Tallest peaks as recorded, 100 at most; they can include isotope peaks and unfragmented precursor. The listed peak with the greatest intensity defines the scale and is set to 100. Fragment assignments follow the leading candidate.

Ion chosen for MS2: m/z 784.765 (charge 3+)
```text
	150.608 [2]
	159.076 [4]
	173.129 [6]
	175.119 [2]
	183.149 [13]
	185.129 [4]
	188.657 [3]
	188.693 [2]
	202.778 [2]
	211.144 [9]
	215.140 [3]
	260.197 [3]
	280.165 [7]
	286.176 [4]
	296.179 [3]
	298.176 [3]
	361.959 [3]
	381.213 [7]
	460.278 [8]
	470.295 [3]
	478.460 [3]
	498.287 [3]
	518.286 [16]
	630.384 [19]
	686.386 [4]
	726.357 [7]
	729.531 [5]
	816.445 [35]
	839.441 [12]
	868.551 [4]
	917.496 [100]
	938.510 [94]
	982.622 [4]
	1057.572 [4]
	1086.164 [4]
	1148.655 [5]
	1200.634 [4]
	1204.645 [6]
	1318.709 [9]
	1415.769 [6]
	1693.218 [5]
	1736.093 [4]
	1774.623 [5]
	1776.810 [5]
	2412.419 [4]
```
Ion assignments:
260.20  y2
460.28  y4
630.38  y6
816.45  y8
917.50  y9
1204.65  y12
185.13  b2
726.36  b6
839.44  b7
938.51  b8
518.29  b9^2
1148.66  b10
1318.71  b12-H2O
286.18  a3
159.08  TG internal
183.15  PI-CO internal
211.14  PI internal
280.17  PIS-H2O internal
298.18  PIS internal
Peptide matches:
#1 ALEFQHIVPISTVTGEGIAELK (99%)
Mods: none
Formula: C107H174N26O33
Backbone bonds with an ion: 11 of 21
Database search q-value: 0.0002
From protein: GTP-binding protein 10 (Gtpbp10, Q8K013)
Position in protein: 315-336
Organism: Mus musculus
Measured neutral mass: 2351.273 Da
Stretches of unproven order: A1-L2, E3-H6, S11-V13, G15-E16, G17-I18, A19-E20, L21-K22

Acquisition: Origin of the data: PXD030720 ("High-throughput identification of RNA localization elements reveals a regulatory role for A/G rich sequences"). The sample was prepared from Mus musculus. Recorded for this sample: material: RNA pull-down eluate from differentiated neuronal cell lysate; extract: desthiobiotinylated RNA affinity purification. Digestion was done with trypsin. The mass spectrometer was Q Exactive HF. These are deconvoluted peaks, so an ion of higher charge, the precursor included, can appear at its 1+ m/z.